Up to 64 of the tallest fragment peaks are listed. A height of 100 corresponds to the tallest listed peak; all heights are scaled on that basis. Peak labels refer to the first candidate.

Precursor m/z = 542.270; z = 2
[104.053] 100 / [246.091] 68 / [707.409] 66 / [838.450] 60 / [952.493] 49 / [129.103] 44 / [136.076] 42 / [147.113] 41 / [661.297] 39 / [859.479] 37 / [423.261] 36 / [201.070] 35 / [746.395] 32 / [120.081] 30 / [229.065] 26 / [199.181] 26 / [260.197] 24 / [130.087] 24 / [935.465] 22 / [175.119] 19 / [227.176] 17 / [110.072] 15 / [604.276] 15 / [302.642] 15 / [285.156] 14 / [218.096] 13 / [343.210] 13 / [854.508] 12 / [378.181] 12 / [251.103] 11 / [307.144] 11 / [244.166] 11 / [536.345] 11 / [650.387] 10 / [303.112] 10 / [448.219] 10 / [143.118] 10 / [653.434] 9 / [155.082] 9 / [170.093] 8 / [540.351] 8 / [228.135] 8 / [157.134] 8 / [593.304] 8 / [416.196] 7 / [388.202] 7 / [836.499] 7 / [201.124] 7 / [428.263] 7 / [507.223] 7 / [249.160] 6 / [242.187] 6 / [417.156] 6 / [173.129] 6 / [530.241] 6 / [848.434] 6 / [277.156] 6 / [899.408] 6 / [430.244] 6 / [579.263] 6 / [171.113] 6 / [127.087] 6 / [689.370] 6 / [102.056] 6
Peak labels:
  147.113 y1+
  260.197 y2+
  423.261 y3+
  536.345 y4+
  650.387 y5+
  707.409 y6+
  838.450 y7+
  952.493 y8+
  246.091 b2+
  129.103 y1-H2O+
  130.087 y1-NH3+
  242.187 y2-H2O+
  935.465 y8-NH3+
  229.065 b2-NH3+
  218.096 a2+
  228.135 int NI
  249.160 int IY-CO
  277.156 int IY
  285.156 int GNI
  303.112 int NMG
  416.196 int MGNI
  417.156 int NMGN
  448.219 int GNIY
  104.053 imm. M
  136.076 imm. Y
Leading candidate: MNMGNIYLK (99%)
Explained intensity: 59%; Bond coverage: 8 of 8; Source protein: Intraflagellar transport protein 88 homolog (IFT88, Q13099); Taxon: Homo sapiens; Observed mass: 1082.525 Da; Order not fixed by the main ion series: none

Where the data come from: The sample is from Homo sapiens. Sample details: material: kidney tissue; method: LC-MS/MS, Q Exactive HF. Enzyme used for proteolysis: trypsin. Fragmented using HCD.